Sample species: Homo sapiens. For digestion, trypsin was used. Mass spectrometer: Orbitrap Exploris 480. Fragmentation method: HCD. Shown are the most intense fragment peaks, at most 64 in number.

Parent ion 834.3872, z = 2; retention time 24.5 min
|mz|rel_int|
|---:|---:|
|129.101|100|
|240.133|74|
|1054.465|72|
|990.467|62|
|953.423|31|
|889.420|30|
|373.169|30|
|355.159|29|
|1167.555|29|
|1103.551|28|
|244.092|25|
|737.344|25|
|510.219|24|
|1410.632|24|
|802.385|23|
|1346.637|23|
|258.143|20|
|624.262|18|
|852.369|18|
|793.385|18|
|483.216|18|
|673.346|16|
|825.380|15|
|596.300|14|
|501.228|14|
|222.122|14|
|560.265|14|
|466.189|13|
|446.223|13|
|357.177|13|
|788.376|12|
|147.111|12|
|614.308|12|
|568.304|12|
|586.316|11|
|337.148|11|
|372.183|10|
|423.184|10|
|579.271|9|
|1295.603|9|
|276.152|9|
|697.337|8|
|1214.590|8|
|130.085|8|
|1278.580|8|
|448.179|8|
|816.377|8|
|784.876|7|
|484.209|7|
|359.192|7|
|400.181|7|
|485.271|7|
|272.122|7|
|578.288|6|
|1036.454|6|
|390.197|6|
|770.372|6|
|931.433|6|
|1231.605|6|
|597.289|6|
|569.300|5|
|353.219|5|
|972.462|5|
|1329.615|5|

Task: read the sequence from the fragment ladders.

Taking the precursor at m/z 834.3872 with its charge of 2+, we get a neutral mass of 1666.760 Da.

y series | from C-terminus | start H2O + H+ (19.018):
y1 147.111: +128.093 = K
y2 276.152: +129.041 = E
y3 423.184: +147.032 = M(+15.99)
y4 510.219: +87.035 = S
y5 624.262: +114.043 = N
y6 737.344: +113.082 = L/I
y7 852.369: +115.025 = D
y8 953.423: +101.054 = T
y9 1054.465: +101.042 = T
y10 1167.555: +113.090 = L/I
y11 1295.603: +128.048 = Q
y12 1410.632: +115.029 = D
How far from the last y ion to MH+? 257.14 = tentatively A + W, or E + K, or R + T, order unknown

b ladder from the N-terminus, baseline proton = 1.007:
b2 258.143: +257.136 = tentatively A + W, or E + K, or R + T, order unknown
b3 373.169: +115.026 = D
b4 501.228: +128.059 = Q
b5 614.308: +113.080 = L/I
b 931.433: +317.125 = tentatively M + W, order unknown

That gives <257.136>DQLTTDLNSM[Oxidation]EK; these steps do not settle the rest. I and L are not distinguished.

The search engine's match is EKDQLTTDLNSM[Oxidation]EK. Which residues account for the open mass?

EK weighs 257.138, for the gap of 257.136.
The peptide's calculated mass is 1666.772 Da.

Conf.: 0.99
Peaks accounted for:
129.101	y_1-H2O
240.133	b_2-H2O
1054.465	y_9
990.467	y_9-CH4SO
953.423	y_8
889.420	y_8-CH4SO
373.169	b_3
355.159	b_3-H2O
1167.555	y_10
1103.551	y_10-CH4SO
244.092	int(DQ)
737.344	y_6
510.219	y_4
1410.632	y_12
802.385	parent-CH4SO++
1346.637	y_12-CH4SO
258.143	b_2
624.262	y_5
852.369	y_7
483.216	b_4-H2O
673.346	y_6-CH4SO
825.380	parent-H2O++
596.300	b_5-H2O
501.228	b_4
560.265	y_5-CH4SO
446.223	y_4-CH4SO
357.177	int(DQL)
788.376	y_7-CH4SO
147.111	y_1
614.308	b_5
586.316	a_5
372.183	int(KDQ)
423.184	y_3
1295.603	y_11
276.152	y_2
697.337	b_6-H2O
130.085	y_1-NH3
1278.580	y_11-NH3
359.192	y_3-CH4SO
485.271	int(KDQL)
1036.454	y_9-H2O
931.433	b_8
1231.605	y_11-CH4SO
597.289	b_5-NH3